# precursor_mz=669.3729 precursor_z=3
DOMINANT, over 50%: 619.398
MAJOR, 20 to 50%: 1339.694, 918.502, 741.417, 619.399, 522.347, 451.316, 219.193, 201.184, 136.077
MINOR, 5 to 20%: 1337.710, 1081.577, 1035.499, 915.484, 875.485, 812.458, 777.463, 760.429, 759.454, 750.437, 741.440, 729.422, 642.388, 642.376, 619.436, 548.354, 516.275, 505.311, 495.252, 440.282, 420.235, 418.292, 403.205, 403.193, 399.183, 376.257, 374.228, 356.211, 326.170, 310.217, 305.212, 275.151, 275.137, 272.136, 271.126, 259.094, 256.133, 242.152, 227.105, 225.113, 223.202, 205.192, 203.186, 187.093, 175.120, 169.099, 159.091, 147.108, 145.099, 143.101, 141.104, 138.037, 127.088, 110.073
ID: (+304.21)-STVGTPAYIAPEVLQR
Assignment confidence: good
Also possible: none close
PTMs: an iTRAQ 8-plex tag on the N-terminus
Elemental formula: C83[13C]7H148N23[15N]O27
Share of listed intensity explained: 16%
Bond coverage: 6 of 15
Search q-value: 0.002
Precursor neutral mass: 2005.097 Da
Residues whose order the peaks leave open: S1-T5, P6-A7, P11-Q15
Ions assigned:
ion	m/z
Imm-Y	136.077
y1	175.120
tag ion	305.212
y6	741.417
b5	750.437
y7	812.458
b7	918.502
b8	1081.577

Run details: The sample originates from Arachis hypogaea. Recorded for this sample: run type: fraction series; material: shell; extract: high-pH reversed-phase peptide fraction; itraq channels: mixed treatment conditions. The protease used was trypsin. Acquisition instrument: TripleTOF 5600.